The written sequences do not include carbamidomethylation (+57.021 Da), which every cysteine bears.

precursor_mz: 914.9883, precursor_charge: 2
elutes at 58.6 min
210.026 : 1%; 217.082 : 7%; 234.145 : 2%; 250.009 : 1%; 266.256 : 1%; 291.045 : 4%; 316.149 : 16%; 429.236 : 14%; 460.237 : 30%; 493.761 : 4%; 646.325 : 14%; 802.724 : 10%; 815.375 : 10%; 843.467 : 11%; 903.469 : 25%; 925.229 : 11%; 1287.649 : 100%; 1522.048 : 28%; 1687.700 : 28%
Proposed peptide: SEVIIGVLDTGVWPESK (prob. 99%)
Modifications: none
Matched intensity: 65%
Bonds covered: 8 of 16
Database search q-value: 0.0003
Stretches of unproven order: S1-E2, G6-D9, T10-V12, P14-E15, S16-K17
Ion assignments:
210.026 : 1% (?); 217.082 : 7% (b2); 234.145 : 2% (y2); 250.009 : 1% (?); 266.256 : 1% (?); 291.045 : 4% (?); 316.149 : 16% (b3); 429.236 : 14% (b4); 460.237 : 30% (y4); 493.761 : 4% (?); 646.325 : 14% (y5); 802.724 : 10% (?); 815.375 : 10% (?); 843.467 : 11% (?); 903.469 : 25% (y8); 925.229 : 11% (?); 1287.649 : 100% (y12); 1522.048 : 28% (?); 1687.700 : 28% (?)

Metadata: Peptides were generated by digestion with trypsin. Instrument | Q Exactive.